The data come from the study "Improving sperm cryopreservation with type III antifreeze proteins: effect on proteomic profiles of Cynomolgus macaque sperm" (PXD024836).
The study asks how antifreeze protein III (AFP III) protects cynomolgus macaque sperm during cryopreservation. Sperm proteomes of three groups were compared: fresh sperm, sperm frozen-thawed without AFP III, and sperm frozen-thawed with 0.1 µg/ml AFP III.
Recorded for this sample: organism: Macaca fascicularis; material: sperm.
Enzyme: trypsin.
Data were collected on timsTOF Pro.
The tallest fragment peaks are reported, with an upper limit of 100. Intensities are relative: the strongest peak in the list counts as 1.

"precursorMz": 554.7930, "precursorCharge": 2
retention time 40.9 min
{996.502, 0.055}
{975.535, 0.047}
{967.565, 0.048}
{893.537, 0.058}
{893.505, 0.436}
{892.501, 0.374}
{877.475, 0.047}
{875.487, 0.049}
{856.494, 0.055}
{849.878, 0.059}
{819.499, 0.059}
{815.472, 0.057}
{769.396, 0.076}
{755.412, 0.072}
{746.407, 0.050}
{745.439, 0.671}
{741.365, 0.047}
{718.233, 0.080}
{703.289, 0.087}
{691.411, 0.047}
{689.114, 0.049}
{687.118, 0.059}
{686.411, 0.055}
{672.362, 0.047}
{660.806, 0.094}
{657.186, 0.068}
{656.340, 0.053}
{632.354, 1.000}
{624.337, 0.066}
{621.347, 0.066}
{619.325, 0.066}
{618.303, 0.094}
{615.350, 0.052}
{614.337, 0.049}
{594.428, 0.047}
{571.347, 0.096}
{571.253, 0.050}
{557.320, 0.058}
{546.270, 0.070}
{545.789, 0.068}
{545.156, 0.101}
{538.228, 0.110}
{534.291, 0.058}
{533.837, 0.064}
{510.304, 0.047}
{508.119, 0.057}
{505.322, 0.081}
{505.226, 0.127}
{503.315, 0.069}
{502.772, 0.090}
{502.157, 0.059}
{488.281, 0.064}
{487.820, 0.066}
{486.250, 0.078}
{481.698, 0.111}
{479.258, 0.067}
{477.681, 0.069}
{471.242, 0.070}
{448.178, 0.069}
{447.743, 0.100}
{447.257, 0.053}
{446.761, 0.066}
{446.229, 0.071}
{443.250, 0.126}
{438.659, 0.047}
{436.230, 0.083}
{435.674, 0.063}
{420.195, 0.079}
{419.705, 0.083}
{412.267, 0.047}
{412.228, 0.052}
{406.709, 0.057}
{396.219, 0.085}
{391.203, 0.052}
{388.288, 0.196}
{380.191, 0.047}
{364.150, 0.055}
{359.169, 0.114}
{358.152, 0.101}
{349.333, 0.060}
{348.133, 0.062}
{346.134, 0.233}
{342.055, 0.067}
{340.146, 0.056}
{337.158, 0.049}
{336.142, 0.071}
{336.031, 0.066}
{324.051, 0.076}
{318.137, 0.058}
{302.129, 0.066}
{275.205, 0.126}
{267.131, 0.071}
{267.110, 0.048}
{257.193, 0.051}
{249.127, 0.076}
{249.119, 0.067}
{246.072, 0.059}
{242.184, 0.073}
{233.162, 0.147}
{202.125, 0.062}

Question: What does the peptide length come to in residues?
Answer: It has 9 residues.

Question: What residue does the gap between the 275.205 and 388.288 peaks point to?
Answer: The spacing of 113.083 matches leucine or isoleucine (L/I), whose residue mass is 113.084.

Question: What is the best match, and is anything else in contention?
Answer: DTFLEDIKK
ID confidence: 99%

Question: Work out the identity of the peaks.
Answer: 257.193 -> y2-H2O+, 275.205 -> y2+, 346.134 -> b3-H2O+, 364.150 -> b3+, 388.288 -> y3+, 446.761 -> y7++, 471.242 -> int(LEDI), 486.250 -> int(EDIK), 488.281 -> y8-H2O++, 503.315 -> y4+, 505.226 -> int(FLED), 545.789 -> precursor-H2O++, 614.337 -> y5-H2O+, 632.354 -> y5+, 703.289 -> b6-H2O+, 745.439 -> y6+, 875.487 -> y7-NH3+, 892.501 -> y7+, 975.535 -> y8-H2O+